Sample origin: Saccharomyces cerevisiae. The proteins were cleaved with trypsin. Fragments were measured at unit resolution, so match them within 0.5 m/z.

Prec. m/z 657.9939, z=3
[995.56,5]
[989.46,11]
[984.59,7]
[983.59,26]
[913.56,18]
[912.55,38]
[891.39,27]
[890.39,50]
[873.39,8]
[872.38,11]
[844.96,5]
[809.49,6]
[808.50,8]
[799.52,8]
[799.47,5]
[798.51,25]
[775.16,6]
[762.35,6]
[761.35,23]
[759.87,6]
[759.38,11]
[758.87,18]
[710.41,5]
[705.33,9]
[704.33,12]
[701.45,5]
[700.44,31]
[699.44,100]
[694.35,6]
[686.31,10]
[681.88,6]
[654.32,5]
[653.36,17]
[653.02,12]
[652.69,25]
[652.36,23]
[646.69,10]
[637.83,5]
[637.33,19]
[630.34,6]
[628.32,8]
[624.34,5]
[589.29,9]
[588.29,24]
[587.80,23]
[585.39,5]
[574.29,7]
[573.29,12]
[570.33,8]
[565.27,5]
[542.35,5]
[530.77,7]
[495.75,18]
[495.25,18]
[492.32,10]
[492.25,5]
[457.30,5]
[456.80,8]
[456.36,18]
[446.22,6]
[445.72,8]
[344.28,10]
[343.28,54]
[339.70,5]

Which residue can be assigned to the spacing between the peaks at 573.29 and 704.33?
The separation is 131.04, consistent with methionine (M) at residue mass 131.04.

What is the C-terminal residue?
Lysine [K].

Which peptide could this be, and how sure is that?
{"EKGEEMGEVANVNEIPVK": 0.99}

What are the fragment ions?
343.28 (y3), 456.36 (y4), 585.39 (y5), 699.44 (y6), 798.51 (y7), 912.55 (y8), 456.80 (y8 2+), 983.59 (y9), 492.32 (y9 2+), 573.29 (b5), 704.33 (b6), 761.35 (b7), 890.39 (b8), 445.72 (b8 2+), 989.46 (b9), 495.25 (b9 2+), 530.77 (b10 2+), 587.80 (b11 2+), 637.33 (b12 2+), 694.35 (b13 2+), 758.87 (b14 2+), 686.31 (b6-H2O), 872.38 (b8-H2O), 652.36 (prec-H2O 3+), 762.35 (b7 13C), 799.47 (y7 13C), 891.39 (b8 13C), 984.59 (y9 13C)

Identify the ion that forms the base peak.
m/z 699.44 is y6: the last 6 residues (NEIPVK), charge 1+.

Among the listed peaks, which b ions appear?
b5, b6, b7, b8, b9, b10, b11, b12, b13 and b14.